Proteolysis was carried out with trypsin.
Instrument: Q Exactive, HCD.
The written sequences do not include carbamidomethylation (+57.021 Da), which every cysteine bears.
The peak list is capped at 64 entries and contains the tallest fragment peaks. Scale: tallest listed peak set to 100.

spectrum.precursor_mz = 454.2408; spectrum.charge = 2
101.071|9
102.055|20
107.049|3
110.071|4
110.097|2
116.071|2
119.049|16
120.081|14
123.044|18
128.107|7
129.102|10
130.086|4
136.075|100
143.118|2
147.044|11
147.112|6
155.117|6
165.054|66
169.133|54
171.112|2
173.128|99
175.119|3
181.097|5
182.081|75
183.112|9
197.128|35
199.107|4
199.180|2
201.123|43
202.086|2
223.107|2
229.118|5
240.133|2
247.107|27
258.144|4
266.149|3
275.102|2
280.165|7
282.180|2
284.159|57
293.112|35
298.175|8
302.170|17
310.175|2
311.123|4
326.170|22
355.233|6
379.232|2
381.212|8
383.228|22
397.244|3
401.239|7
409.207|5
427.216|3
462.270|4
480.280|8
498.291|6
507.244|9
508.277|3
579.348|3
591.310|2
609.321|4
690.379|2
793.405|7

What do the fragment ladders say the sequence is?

A precursor at m/z 454.2408 with charge 2+ means a neutral mass of 906.467 Da.

y fragments, read from the C-terminus, starting with one water and one proton (19.018):
y1 182.081: +163.063 = Y
y2 311.123: +129.042 = E
y4 507.244: +196.121 = a gap (could be P + V, in either order)
From: last y ion; to: whole peptide (MH+); difference: 400.23 = a gap that this step does not resolve

The b ladder begins at 1.007 (a proton) and is read from the N-terminus:
b2 201.123: +200.116 = a gap (could be L/I + S, or T + V, in either order)
b3 302.170: +101.047 = T
b4 401.239: +99.069 = V
b5 498.291: +97.052 = P
From the last b ion to the whole peptide (MH+ - H2O): 391.17 = a gap that this step does not resolve

Between the cleavages of b 498.291 and y 311.123, by the precursor mass: 99.07 = V

These singly charged ions give only part of the sequence: [200.116 Da]TVPVEY.

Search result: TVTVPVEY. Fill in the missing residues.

200.116 Da is TV, whose residues add up to 200.116.
Peptide mass: 906.470 Da (calculated).

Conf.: confident
Peak annotations: 102.06 (Imm-E); 136.08 (Imm-Y); 169.13 (internal-VP-CO); 173.13 (a2); 182.08 (y1); 183.11 (b2-H2O); 197.13 (internal-VP); 201.12 (b2); 229.12 (internal-VE); 280.17 (internal-TVP-H2O); 284.16 (b3-H2O); 293.11 (y2-H2O); 298.18 (internal-TVP); 302.17 (b3); 311.12 (y2); 326.17 (internal-PVE); 383.23 (b4-H2O); 397.24 (internal-VTVP); 401.24 (b4); 480.28 (b5-H2O); 498.29 (b5); 507.24 (y4); 579.35 (b6-H2O)